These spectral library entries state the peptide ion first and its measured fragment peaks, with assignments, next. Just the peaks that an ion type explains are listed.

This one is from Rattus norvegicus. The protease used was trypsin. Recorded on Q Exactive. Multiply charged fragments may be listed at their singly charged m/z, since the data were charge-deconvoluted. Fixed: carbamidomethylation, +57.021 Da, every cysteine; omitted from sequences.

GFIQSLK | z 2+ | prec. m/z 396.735
picco 84.081 int. 9 <imm K-NH3>
picco 86.097 int. 96 <imm L/I>
picco 120.081 int. 98 <imm F>
picco 129.102 int. 12 <y1-H2O>
picco 130.086 int. 6 <y1-NH3>
picco 147.113 int. 20 <y1>
picco 177.102 int. 100 <a2>
picco 201.122 int. 3 <internal-SL>
picco 205.096 int. 10 <b2>
picco 216.098 int. 3 <internal-QS>
picco 242.149 int. 10 <internal-IQ>
picco 260.195 int. 7 <y2>
picco 311.170 int. 9 <internal-IQS-H2O>
picco 329.181 int. 10 <internal-IQS>
picco 347.227 int. 18 <y3>
picco 457.275 int. 7 <y4-H2O>
picco 458.258 int. 12 <y4-NH3>
picco 475.287 int. 12 <y4>
picco 588.367 int. 23 <y5>
Reliability: 99%

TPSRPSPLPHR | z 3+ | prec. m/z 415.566
picco 86.097 int. 100 <imm L/I>
picco 110.071 int. 41 <imm H>
picco 112.087 int. 9 <imm R-NH3>
picco 158.092 int. 8 <y1-NH3>
picco 171.113 int. 7 <a2>
picco 175.119 int. 53 <y1>
picco 199.107 int. 5 <b2>
picco 205.118 int. 10 <y3++>
picco 312.176 int. 9 <y2>
picco 341.192 int. 4 <internal-PSR>
picco 392.202 int. 7 <y3-NH3>
picco 409.229 int. 64 <y3>
picco 442.238 int. 5 <b4>
picco 522.319 int. 4 <y4>
picco 525.278 int. 15 <internal-PSRPS>
picco 608.313 int. 8 <b6-H2O>
picco 626.326 int. 13 <b6>
picco 803.444 int. 10 <y7>
picco 1046.582 int. 22 <y9>
picco 1143.634 int. 48 <y10>
Reliability: 99%